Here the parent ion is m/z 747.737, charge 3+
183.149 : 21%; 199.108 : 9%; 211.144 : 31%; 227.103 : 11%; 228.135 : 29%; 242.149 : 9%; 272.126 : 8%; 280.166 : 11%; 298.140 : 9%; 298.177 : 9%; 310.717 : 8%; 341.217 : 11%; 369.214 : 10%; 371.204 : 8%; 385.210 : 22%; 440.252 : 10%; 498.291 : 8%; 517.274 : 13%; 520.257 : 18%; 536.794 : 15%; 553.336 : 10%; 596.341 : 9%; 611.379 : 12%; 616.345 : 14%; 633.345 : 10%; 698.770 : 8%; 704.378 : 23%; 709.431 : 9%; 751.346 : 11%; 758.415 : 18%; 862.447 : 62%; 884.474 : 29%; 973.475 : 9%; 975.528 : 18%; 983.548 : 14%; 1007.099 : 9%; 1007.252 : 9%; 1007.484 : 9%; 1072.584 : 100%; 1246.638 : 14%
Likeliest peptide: IAAEILSADVWPISAAIMQNK
How sure: almost certain
Other possibilities: n/a
Calculated mass: 2240.1875 Da
Matched intensity: 67%
Bonds covered: 11 of 20
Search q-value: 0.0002
From protein: SIT4-associating protein SAP190 (SAP190, P36123)
Position in protein: 218-238
Peak identities:
m/z 520.257: y4
m/z 633.345: y5 +I
m/z 704.378: y6 +A
m/z 862.447: y8 +SA
m/z 975.528: y9 +I
m/z 1072.584: y10 +P
m/z 536.794: y10(2+)
m/z 385.210: b4
m/z 498.291: b5 +I
m/z 611.379: b6 +L
m/z 884.474: b9 +SAD
m/z 983.548: b10 +V
m/z 371.204: y3-H2O
m/z 183.149: int PI-CO
m/z 211.144: int PI
m/z 272.126: int AAE
m/z 280.166: int PIS-H2O
m/z 298.177: int PIS
m/z 369.214: int PISA
m/z 440.252: int PISAA
m/z 553.336: int PISAAI

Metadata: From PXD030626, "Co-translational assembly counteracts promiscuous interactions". Sample from Saccharomyces cerevisiae. Experimental condition: material: affinity pull-down eluate. For digestion, trypsin was used. For these measurements the instrument was Orbitrap Fusion Lumos. Fragment peaks have been charge-reduced to 1+ wherever their charge could be determined.